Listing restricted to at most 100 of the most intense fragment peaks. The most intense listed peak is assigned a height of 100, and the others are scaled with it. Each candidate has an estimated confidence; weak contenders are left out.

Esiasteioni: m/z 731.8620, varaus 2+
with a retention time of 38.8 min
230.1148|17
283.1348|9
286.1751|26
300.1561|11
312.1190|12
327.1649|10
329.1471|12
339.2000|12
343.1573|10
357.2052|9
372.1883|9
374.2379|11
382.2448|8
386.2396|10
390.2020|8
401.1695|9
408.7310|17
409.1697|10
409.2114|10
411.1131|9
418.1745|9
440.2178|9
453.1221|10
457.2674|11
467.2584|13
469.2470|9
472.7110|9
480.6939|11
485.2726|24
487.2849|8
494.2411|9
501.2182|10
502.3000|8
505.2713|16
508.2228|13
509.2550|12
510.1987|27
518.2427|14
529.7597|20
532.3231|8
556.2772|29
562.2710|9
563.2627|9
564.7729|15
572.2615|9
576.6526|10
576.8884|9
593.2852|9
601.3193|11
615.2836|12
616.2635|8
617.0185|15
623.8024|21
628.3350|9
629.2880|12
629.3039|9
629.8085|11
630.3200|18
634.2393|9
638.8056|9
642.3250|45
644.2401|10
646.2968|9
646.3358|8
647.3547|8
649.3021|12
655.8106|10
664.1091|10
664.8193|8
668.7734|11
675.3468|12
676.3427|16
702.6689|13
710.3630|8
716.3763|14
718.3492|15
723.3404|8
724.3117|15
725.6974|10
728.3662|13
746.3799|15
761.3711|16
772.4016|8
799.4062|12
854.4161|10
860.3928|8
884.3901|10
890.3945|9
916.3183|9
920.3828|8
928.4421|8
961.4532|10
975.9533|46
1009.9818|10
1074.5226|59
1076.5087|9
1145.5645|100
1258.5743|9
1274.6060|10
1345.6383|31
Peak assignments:
1145.56 b11
1074.52 b10
1345.64 b13
286.18 b3
485.27 b5
746.38 b7
518.24 y5
728.37 b7-H2O
467.26 b5-H2O
675.35 b6
629.29 y6-NH3
799.41 b8-H2O
329.15 int(AQE)
339.20 b4-H2O
300.16 y3-H2O
1274.61 b12
646.30 y6
401.17 int(EAEA)
928.44 b9-NH3
647.35 a6
723.34 precursor-NH3 2+
Proposed peptide: ALTAQW(kyn)AAQEAEAV
Assignment confidence: 0.90
Modified residues: oxidation to kynurenine on W6 | Formula: C63H99N17O23 | Error: -0.4 ppm | Explained intensity: 30% | Bonds covered: 10 of 13 | Protein match: Nucleotidyltransferase family protein (CCNA_01210, A0A0H3C7D9) | Taxon: Caulobacter vibrioides | Measured neutral mass: 1461.709 Da | Order taken from the database: A1-T3, A4-Q5

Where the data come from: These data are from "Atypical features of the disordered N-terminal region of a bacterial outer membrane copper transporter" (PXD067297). Sample organism: Caulobacter vibrioides NA1000. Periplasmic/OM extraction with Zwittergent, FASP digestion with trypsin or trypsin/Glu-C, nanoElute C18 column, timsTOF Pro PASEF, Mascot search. Recorded for this sample: strain: NA1000; medium: PYE. The digesting enzyme was trypsin. The instrument was timsTOF Pro.